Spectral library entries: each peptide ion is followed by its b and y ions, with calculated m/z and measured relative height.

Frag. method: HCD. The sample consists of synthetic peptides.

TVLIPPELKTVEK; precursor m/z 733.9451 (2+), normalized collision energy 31
mz=1040.599 I=100 ann=y9
mz=314.207 I=82 ann=b3
mz=520.803 I=49 ann=y9^2+
mz=201.123 I=49 ann=b2
mz=427.292 I=8 ann=b4
mz=943.546 I=8 ann=y8
mz=1153.683 I=6 ann=y10
mz=472.277 I=4 ann=y8^2+
mz=1266.767 I=3 ann=y11
mz=147.113 I=3 ann=y1
mz=577.345 I=3 ann=y10^2+
mz=717.451 I=2 ann=y6
mz=846.493 I=1 ann=y7
mz=604.366 I=1 ann=y5
mz=476.271 I=1 ann=y4

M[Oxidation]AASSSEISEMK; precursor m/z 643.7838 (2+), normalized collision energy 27
mz=997.451 I=100 ann=y9
mz=219.080 I=83 ann=b2
mz=1068.488 I=76 ann=y10
mz=290.117 I=45 ann=b3
mz=910.419 I=36 ann=y8
mz=823.387 I=22 ann=y7
mz=494.228 I=20 ann=y4
mz=1139.525 I=15 ann=y11
mz=278.153 I=12 ann=y2
mz=607.312 I=11 ann=y5
mz=377.149 I=9 ann=b4
mz=736.355 I=8 ann=y6
mz=147.113 I=6 ann=y1
mz=407.196 I=4 ann=y3
mz=793.340 I=2 ann=b8
mz=680.256 I=2 ann=b7
mz=464.181 I=2 ann=b5
mz=534.747 I=2 ann=y10^2+
mz=1009.414 I=1 ann=b10
mz=412.197 I=1 ann=y7^2+
mz=499.229 I=1 ann=y9^2+
mz=880.372 I=1 ann=b9

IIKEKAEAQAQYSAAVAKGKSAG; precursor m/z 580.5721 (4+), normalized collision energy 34
mz=618.357 I=100 ann=y7
mz=547.320 I=55 ann=y6
mz=717.425 I=53 ann=y8
mz=555.301 I=52 ann=y12^2+
mz=419.225 I=50 ann=y5
mz=788.462 I=46 ann=y9
mz=698.371 I=43 ann=y21^3+
mz=946.532 I=42 ann=y11
mz=227.175 I=37 ann=b2
mz=859.500 I=37 ann=y10
mz=473.769 I=36 ann=y11^2+
mz=605.843 I=28 ann=b11^2+
mz=654.849 I=27 ann=y14^2+
mz=1109.595 I=22 ann=y12
mz=394.735 I=20 ann=y9^2+
mz=147.076 I=19 ann=y2
mz=430.253 I=17 ann=y10^2+
mz=484.313 I=17 ann=b4
mz=309.682 I=14 ann=y7^2+
mz=359.216 I=14 ann=y8^2+
mz=687.375 I=14 ann=b12^2+
mz=754.397 I=13 ann=y16^2+
mz=362.203 I=12 ann=y4
mz=541.814 I=10 ann=b10^2+
mz=918.484 I=9 ann=y19^2+
mz=506.295 I=8 ann=b9^2+
mz=854.437 I=8 ann=y18^2+
mz=655.673 I=7 ann=y20^3+
mz=718.878 I=6 ann=y15^2+
mz=883.525 I=6 ann=b8
mz=442.266 I=6 ann=b8^2+
mz=736.066 I=5 ann=y22^3+
mz=234.108 I=5 ann=y3
mz=274.164 I=4 ann=y6^2+

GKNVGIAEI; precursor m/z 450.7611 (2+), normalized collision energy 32
mz=132.102 I=100 ann=y1
mz=569.341 I=34 ann=b6
mz=186.124 I=30 ann=b2
mz=640.378 I=26 ann=b7
mz=456.257 I=17 ann=b5
mz=399.235 I=17 ann=b4
mz=769.420 I=16 ann=b8
mz=300.167 I=10 ann=b3
mz=261.145 I=9 ann=y2
mz=332.182 I=8 ann=y3
mz=385.214 I=3 ann=b8^2+